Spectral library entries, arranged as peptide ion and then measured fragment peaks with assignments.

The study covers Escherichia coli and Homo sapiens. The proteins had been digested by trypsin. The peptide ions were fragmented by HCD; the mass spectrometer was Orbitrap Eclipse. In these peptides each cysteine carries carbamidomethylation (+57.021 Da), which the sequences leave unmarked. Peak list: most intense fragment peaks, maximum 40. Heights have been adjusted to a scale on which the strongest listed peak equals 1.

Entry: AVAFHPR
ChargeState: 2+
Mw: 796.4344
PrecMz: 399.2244
Mass	Rel. Int.	annotation
72.081	0.377	V immonium
84.044	0.167
84.081	0.923
85.101	0.094
86.096	0.482
101.059	0.120
101.071	0.077
102.055	0.094
110.071	0.533	H immonium
111.044	0.264
112.087	0.067	R-NH3 immonium
120.081	0.140	F immonium
129.054	0.260
129.102	1.000
130.086	0.148
136.075	0.248
140.107	0.126
143.118	0.373	a2
147.065	0.080
147.113	0.147
158.092	0.071	y1-NH3
171.113	0.160	b2
175.119	0.395	y1
181.548	0.090
185.165	0.203
255.145	0.070	y2-NH3
272.172	0.167	y2
338.058	0.070
356.171	0.068	internal AFH
369.261	0.072
378.188	0.084
409.231	0.093	y3
416.261	0.093
417.257	0.099
486.225	0.075
556.299	0.104	y4
585.293	0.111
627.336	0.365	y5
658.316	0.061
755.367	0.073
$$$$
P(correct): 99%

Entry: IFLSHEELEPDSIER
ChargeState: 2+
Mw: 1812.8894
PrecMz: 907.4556
Mass	Rel. Int.	annotation
110.071	0.200	H immonium
129.102	0.309
175.119	0.482	y1
181.551	0.506
225.098	0.189	internal SH
233.165	0.290	a2
257.124	0.217
259.111	0.381
261.160	0.430	b2
303.178	0.147
344.201	0.139
372.195	0.413
428.287	0.144
429.217	0.330
504.278	0.633	y4
543.325	0.649
659.309	0.151
677.318	0.279	y11 2+
716.357	0.768	y6
720.836	0.142	y12 2+
758.452	0.442
777.376	0.189	y13 2+
845.399	0.306	y7
850.909	0.174	y14 2+
856.420	0.170	b7
898.453	0.225	precursor-H2O 2+
944.514	0.136
958.485	0.311	y8
1041.569	1.000
1087.526	0.465	y9
1098.541	0.225	b9
1155.610	0.280
1216.569	0.664	y10
1256.657	0.350
1344.680	0.156
1353.629	0.291	y11
1440.659	0.268	y12
1441.639	0.173
1442.727	0.248
1553.740	0.149	y13
$$$$
P(correct): 99%

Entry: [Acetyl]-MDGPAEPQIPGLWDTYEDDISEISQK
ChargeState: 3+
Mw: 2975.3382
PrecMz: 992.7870
Mass	Rel. Int.	annotation
120.081	0.188
136.076	0.198	Y immonium
140.107	0.365
155.081	0.213
169.097	0.221
169.133	0.203
175.119	0.214
181.544	0.326
181.554	0.438
226.118	0.787	internal GPA
274.122	0.210
298.140	0.498	internal PAE
339.203	0.561	internal PQI
341.145	0.219	internal DGPA
346.107	0.492	b3
355.161	0.216	internal EPQ
362.204	0.500	y3
443.160	0.458	b4
470.189	0.381
475.288	0.190	y4
514.197	0.394	b5
569.273	0.303	internal PGLWD
643.240	0.225	b6
691.363	0.403	y6
797.462	0.209
831.448	1.000
944.531	0.262
998.462	0.317	y17 2+
1008.480	0.325
1034.499	0.326	y9
1065.537	0.278
1107.541	0.363
1163.542	0.391	y10
1167.560	0.187	y20 2+
1196.578	0.193
1202.651	0.235
1220.631	0.313
1326.609	0.275	y11
1427.654	0.205	y12
1542.683	0.217	y13
$$$$
P(correct): 99%